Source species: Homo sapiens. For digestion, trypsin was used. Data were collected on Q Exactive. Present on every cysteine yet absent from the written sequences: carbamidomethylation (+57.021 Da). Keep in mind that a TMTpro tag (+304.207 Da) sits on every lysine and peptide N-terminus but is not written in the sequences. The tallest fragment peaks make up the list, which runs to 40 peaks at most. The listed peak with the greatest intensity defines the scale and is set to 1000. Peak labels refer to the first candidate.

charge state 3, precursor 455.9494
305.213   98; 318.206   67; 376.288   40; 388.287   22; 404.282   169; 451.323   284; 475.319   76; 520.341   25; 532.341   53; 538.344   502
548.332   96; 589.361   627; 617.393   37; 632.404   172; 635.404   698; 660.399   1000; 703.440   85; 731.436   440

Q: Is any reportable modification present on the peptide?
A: Nope.

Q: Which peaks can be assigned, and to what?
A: y1 +K = 451.323, y3 +PS = 635.404, y3²⁺ = 318.206, b1 +V = 404.282, b2 +A = 475.319, b3 +G = 532.341, b4 +G = 589.361, b5 +A = 660.399, b6 +A = 731.436, y2-H2O = 520.341, y3-H2O = 617.393, a1 = 376.288, a5 = 632.404, a6 = 703.440, tag ion = 305.213

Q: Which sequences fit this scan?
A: {"VAGGAAPSK": "fairly confident, 90%"}

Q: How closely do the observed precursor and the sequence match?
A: Theoretical m/z = 455.9497, thus error = -0.7 ppm.

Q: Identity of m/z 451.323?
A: mz=451.323; ion=y1; description=the last residue (K), charge 1+

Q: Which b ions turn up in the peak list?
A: b1, b2, b3, b4, b5 and b6.